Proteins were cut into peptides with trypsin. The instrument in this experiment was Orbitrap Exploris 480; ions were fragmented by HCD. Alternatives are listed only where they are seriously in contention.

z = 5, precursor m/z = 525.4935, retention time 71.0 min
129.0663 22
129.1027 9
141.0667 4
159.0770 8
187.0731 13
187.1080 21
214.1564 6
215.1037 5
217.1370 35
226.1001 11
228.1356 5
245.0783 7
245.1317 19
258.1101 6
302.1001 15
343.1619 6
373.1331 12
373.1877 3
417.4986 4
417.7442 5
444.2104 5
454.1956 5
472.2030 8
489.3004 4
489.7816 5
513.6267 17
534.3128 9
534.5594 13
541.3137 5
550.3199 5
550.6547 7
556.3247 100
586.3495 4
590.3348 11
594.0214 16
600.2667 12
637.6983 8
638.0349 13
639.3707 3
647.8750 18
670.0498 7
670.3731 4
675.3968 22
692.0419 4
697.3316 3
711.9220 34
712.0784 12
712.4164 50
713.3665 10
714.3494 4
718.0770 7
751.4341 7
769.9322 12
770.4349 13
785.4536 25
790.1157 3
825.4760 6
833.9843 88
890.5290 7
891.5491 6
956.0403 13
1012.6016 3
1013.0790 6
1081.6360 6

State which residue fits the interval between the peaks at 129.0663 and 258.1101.
The residue mass of glutamate (E) is 129.0426, which matches the gap of 129.0438.

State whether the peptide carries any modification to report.
Negative.

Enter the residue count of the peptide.
23 residues.

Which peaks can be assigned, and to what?
y3 = 489.3004, y4 = 590.3348, y9 = 1081.6360, y9 2+ = 541.3137, y11 2+ = 647.8750, y12 2+ = 711.9220, y13 2+ = 785.4536, y14 2+ = 833.9843, y14 3+ = 556.3247, y15 2+ = 890.5290, y15 3+ = 594.0214, y16 2+ = 956.0403, y16 3+ = 637.6983, y17 2+ = 1012.6016, y17 3+ = 675.3968, y18 3+ = 718.0770, b2 = 129.0663, b3 = 258.1101, b4 = 373.1331, b5 = 472.2030, b6 = 600.2667, y1-H2O = 129.1027, y11-NH3 2+ = 639.3707, y14-NH3 2+ = 825.4760, b5-H2O = 454.1956, a5 = 444.2104, GE-CO internal = 159.0770, GE internal = 187.0731, DV-CO internal = 187.1080, DV internal = 215.1037, IM-CO internal = 217.1370, VQ internal = 228.1356, ED internal = 245.0783, IM internal = 245.1317, GED internal = 302.1001, DVQ internal = 343.1619, PFKGR internal = 586.3495, y16 3+ iso1 = 638.0349

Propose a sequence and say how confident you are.
1. AGEDVQIMIPFKGRPPPTVTWRK, 99%

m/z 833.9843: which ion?
That peak, m/z 833.9843, is y14 2+: the last 14 residues (PFKGRPPPTVTWRK), charge 2+.

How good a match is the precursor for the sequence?
Since the calculated m/z is 525.4894, the error works out to +7.9 ppm.